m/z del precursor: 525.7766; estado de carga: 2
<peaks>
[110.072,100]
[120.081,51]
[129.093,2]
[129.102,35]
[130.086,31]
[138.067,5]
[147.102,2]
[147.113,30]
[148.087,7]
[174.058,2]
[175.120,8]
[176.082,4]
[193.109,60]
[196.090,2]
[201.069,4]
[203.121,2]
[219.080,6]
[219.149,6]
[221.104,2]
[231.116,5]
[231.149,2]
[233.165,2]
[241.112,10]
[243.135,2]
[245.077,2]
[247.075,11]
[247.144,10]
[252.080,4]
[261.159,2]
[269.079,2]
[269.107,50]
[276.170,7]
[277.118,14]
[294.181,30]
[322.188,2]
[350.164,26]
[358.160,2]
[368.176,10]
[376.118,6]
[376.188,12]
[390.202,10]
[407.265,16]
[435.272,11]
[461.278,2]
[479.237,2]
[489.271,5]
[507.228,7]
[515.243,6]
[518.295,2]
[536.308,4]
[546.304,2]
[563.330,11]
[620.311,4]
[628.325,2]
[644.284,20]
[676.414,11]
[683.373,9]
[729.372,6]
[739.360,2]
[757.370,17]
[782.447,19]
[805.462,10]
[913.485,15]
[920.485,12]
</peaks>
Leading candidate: HMVFELFK 0.99
PTMs: none
Molecular formula: C51H75N11O11S
Theoretical neutral mass: 1049.5368 Da
Backbone bonds with an ion: 7 of 7
From protein: [Pyruvate dehydrogenase (acetyl-transferring)] kinase isozyme 1, mitochondrial (PDK1, Q15118)
Residues: 275-282
Protein's organism: Homo sapiens
Precursor neutral mass: 1049.539 Da
Peak identities:
110.072  immonium H
120.081  immonium F
129.102  y1-H2O
130.086  y1-NH3
147.113  y1
203.121  internal MV-CO
219.149  internal VF-CO
231.116  internal MV
233.165  internal LF-CO
241.112  a2
243.135  internal EL
247.144  internal VF
261.159  internal LF
269.107  b2
276.170  y2-H2O
277.118  internal FE
294.181  y2
350.164  b3-H2O
368.176  b3
376.188  internal VFE
390.202  internal FEL
407.265  y3
489.271  internal VFEL
507.228  internal MVFE
515.243  b4
518.295  y4-H2O
536.308  y4
644.284  b5
683.373  y5
729.372  a6
739.360  b6-H2O
757.370  b6
782.447  y6
913.485  y7

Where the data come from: The origin of the sample is Homo sapiens. The fragmentation method was HCD.